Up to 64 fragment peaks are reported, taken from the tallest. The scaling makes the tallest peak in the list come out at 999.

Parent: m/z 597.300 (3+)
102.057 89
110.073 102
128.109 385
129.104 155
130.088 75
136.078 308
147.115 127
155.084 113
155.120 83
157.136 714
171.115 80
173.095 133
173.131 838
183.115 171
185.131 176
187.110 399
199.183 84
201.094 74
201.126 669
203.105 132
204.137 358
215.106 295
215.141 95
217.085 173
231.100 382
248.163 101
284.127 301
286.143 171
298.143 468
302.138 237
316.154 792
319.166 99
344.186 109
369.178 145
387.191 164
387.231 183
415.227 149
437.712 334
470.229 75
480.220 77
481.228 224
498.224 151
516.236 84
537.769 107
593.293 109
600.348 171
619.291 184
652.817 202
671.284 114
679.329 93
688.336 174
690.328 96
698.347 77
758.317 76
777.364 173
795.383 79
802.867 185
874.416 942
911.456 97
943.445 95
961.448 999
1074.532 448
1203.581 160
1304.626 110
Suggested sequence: VTDVATEISPSAHYDGK
Match probability: 99%
Modifications: none | Formula: C77H120N20O29 | Monoisotopic mass: 1788.8530 Da | Share of listed intensity explained: 79% | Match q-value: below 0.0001 | Protein's organism: Leuconostoc gasicomitatum | Precursor neutral mass: 1788.878 Da
Assignments: Imm-E (102.057), Imm-H (110.073), y1-H2O+ (129.104), y1-NH3+ (130.088), Imm-Y (136.078), y1+ (147.115), int AT-H2O (155.084), int VA (171.115), int AT (173.095), a2+ (173.131), b2-H2O+ (183.115), y2-NH3+ (187.110), b2+ (201.126), int TE-CO (203.105), y2+ (204.137), int DV (215.106), int TD (217.085), int TE (231.100), int DVA (286.143), b3-H2O+ (298.143), y3-NH3+ (302.138), b3+ (316.154), y3+ (319.166), int TEI (344.186), int TDVA (387.191), a4+ (387.231), b4+ (415.227), y8++ (437.712), y9++ (481.228), y10++ (537.769), y11-H2O++ (593.293), y5+ (619.291), y12++ (652.817), int PSAHYD (671.284), y13-H2O++ (679.329), y13++ (688.336), y6+ (690.328), b7-H2O+ (698.347), y7+ (777.364), y15++ (795.383), y8+ (874.416), y9-H2O+ (943.445), y9+ (961.448), y10+ (1074.532), y11+ (1203.581), y12+ (1304.626)

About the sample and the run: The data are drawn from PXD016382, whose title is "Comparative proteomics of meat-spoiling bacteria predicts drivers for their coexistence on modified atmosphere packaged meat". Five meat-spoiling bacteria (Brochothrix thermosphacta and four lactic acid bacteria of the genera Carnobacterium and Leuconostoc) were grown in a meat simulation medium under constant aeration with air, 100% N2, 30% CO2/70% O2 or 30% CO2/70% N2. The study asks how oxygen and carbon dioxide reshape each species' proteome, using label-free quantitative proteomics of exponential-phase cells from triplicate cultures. Digestion: trypsin. Data were collected with HCD fragmentation on Q Exactive HF-X.